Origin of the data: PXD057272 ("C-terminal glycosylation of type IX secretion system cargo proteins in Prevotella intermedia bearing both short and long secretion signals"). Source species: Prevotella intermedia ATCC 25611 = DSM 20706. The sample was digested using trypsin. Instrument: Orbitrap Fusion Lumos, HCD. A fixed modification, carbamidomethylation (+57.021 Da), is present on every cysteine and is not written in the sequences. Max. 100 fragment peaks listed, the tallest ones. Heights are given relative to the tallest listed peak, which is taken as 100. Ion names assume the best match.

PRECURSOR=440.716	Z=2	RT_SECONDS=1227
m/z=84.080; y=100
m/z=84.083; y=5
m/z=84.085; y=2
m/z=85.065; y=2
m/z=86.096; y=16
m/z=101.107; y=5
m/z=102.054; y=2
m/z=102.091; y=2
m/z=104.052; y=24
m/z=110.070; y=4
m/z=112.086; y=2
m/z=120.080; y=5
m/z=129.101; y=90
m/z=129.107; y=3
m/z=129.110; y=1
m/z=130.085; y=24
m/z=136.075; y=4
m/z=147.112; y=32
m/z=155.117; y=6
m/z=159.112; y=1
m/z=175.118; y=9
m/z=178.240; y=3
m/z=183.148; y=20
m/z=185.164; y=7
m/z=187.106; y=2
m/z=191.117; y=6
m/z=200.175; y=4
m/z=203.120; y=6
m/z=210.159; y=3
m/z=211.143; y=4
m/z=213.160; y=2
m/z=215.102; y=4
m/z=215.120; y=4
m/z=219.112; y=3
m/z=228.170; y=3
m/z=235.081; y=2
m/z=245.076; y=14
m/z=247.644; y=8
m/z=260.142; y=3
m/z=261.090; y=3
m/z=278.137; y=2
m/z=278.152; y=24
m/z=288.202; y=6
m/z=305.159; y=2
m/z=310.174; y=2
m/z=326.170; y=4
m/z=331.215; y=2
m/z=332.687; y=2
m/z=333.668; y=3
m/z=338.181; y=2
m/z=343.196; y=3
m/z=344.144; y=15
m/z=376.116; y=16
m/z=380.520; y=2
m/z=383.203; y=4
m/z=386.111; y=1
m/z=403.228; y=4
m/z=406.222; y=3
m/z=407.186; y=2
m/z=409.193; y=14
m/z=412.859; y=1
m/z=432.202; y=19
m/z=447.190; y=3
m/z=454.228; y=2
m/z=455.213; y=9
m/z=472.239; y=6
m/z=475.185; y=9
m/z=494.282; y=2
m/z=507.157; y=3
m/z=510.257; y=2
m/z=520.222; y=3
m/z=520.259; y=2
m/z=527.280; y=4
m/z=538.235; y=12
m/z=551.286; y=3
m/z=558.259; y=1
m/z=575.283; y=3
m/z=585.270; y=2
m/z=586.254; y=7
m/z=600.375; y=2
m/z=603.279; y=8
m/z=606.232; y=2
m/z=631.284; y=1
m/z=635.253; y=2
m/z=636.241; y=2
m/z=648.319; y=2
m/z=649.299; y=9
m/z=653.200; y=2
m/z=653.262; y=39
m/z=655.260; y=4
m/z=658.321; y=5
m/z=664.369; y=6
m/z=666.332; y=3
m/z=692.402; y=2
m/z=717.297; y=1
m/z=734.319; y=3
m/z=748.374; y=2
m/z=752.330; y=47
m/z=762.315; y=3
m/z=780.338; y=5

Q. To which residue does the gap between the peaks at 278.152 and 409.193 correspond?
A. The gap equals 131.041 and corresponds to methionine (M), which has a residue mass of 131.040.

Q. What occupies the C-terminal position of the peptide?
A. Lysine, i.e. K.

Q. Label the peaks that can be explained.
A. 147.11 = y1; 278.15 = y2; 409.19 = y3; 538.24 = y4; 653.26 = y5; 752.33 = y6; 228.17 = b2; 343.20 = b3; 472.24 = b4; 603.28 = b5; 734.32 = b6; 129.10 = y1-18; 130.09 = y1-17; 260.14 = y2-18; 520.22 = y4-18; 635.25 = y5-18; 636.24 = y5-17; 210.16 = b2-18; 211.14 = b2-17; 326.17 = b3-17; 454.23 = b4-18; 455.21 = b4-17; 585.27 = b5-18; 586.25 = b5-17; 717.30 = b6-17; 101.11 = a1; 200.18 = a2; 575.28 = a5; 432.20 = precursor-17(2+); 344.14 = int(VDE); 376.12 = int(DEM); 475.19 = int(VDEM); 507.16 = int(DEMM); 84.08 = imm(K-17); 102.05 = imm(E); 104.05 = imm(M)

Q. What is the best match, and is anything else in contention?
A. KVDEMMK 99%

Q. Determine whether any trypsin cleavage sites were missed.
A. 1, on the C-terminal side of K1.

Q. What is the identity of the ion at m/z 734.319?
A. The ion b6 gives the peak at m/z 734.319; it corresponds to the first 6 residues (KVDEMM), charge 1+.

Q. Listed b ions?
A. b2, b3, b4, b5 and b6.